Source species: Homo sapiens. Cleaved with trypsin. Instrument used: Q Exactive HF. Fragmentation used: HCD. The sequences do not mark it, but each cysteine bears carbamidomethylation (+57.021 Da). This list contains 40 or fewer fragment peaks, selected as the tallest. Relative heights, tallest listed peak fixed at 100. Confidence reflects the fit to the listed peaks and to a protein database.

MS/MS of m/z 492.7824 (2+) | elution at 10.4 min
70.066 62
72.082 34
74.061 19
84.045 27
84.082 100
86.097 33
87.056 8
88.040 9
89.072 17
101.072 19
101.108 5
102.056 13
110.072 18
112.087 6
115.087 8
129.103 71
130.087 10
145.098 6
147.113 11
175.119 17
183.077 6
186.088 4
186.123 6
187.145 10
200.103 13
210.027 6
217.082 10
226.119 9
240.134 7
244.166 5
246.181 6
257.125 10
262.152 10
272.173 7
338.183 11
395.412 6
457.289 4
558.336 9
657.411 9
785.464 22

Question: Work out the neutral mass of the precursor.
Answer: That works out to 983.550 Da: (m/z − 1.00728) × 2.

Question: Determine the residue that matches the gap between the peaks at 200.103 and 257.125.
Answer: The observed gap, 57.022, agrees with the residue mass of glycine (G), 57.021.

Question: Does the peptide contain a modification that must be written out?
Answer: The answer is no.

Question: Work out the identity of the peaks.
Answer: 175.119 [y(1) +R], 272.173 [y(2) +P], 457.289 [y(4) +GK], 558.336 [y(5) +T], 657.411 [y(6) +V], 785.464 [y(8) +GA], 200.103 [b(2) +AQ], 257.125 [b(3) +G], 183.077 [b(2)-NH3], 70.066 [immonium P], 72.082 [immonium V], 74.061 [immonium T], 84.045 [immonium Q-NH3], 84.082 [immonium K-NH3], 101.072 [immonium Q], 101.108 [immonium K], 112.087 [immonium R-NH3]

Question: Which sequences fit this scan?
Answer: AQGAVTGKPR
Certainty: 0.99

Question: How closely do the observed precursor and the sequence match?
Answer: Error -1.0 ppm vs. calculated m/z 492.7829.

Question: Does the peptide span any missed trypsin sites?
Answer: Count: 0.

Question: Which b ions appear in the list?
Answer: b2 and b3.

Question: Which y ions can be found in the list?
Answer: y1, y2, y4, y5, y6 and y8.